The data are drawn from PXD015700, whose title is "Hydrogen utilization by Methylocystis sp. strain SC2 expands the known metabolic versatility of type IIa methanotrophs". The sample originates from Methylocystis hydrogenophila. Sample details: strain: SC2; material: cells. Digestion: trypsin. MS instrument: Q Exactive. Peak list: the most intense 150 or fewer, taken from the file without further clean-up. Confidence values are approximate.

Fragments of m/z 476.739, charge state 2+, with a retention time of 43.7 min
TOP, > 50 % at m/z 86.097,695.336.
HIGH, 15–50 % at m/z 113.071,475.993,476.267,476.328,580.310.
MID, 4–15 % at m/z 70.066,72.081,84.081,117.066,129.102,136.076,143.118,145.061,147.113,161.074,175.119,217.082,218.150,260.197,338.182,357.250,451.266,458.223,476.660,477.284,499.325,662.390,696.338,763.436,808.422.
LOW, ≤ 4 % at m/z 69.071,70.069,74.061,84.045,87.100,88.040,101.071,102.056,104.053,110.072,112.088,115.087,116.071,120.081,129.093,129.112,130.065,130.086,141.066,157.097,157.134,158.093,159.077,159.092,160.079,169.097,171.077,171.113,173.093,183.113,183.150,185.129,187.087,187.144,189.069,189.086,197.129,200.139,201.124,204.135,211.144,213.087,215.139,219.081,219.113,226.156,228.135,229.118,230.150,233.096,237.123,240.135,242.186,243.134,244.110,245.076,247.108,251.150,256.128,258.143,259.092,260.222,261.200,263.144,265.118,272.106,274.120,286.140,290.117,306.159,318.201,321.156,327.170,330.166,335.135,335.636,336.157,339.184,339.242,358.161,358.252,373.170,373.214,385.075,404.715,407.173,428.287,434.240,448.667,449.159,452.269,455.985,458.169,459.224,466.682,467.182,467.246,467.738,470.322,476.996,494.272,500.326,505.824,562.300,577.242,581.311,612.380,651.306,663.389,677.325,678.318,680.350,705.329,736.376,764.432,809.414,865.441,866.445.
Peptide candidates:
#1 SGIDEIYR	very high
Modified residues: none
Monoisotopic mass: 951.4662 Da
Bond coverage: 7 of 7
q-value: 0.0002
Neutral mass: 951.463 Da
Residues whose order the peaks leave open: none
Assigned peaks: 84.05 (immonium E-H2O), 86.10 (immonium L/I), 87.10 (immonium L/I iso1), 88.04 (immonium D), 102.06 (immonium E), 112.09 (immonium R-NH3), 117.07 (a2), 129.11 (immonium R), 136.08 (immonium Y), 143.12 (int GI-CO), 145.06 (b2), 158.09 (y1-NH3), 171.11 (int GI), 175.12 (y1), 201.12 (int ID-CO), 215.14 (int EI-CO), 217.08 (int DE-CO), 229.12 (int ID), 230.15 (a3), 240.14 (b3-H2O), 243.13 (int EI), 245.08 (int DE), 258.14 (b3), 286.14 (int GID), 321.16 (y2-NH3), 338.18 (y2), 339.18 (y2 iso1), 358.16 (int IDE), 373.17 (b4), 404.72 (y6 2+), 434.24 (y3-NH3), 451.27 (y3), 452.27 (y3 iso1), 467.74 (parent-H2O 2+), 562.30 (y4-H2O), 580.31 (y4), 581.31 (y4 iso1), 677.33 (y5-H2O), 695.34 (y5), 696.34 (y5 iso1), 808.42 (y6), 865.44 (y7), 866.45 (y7 iso1)